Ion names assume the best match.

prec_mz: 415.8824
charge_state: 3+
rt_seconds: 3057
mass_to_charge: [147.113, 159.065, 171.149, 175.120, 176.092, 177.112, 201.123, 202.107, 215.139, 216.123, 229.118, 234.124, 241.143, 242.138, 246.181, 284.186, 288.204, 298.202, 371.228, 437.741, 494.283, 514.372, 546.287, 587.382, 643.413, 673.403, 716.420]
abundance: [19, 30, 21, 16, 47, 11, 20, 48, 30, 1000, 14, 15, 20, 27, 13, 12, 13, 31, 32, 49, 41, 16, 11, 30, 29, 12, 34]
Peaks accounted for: 171.149 -> a2, 147.113 -> y1
Peptide call: VVDLM(+15.99)VHMASK (0.35) or VVDLMVHM(+15.99)ASK (0.25) or something unlisted (0.40)
The fragments leave the site open.
Measured neutral mass: 1244.625 Da

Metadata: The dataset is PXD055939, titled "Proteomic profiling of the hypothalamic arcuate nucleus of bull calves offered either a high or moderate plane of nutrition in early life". organism=Bos taurus. Sample details: material: hypothalamic arcuate nucleus. The proteins underwent trypsin digestion. Spectra were recorded on Q Exactive HF using HCD fragmentation.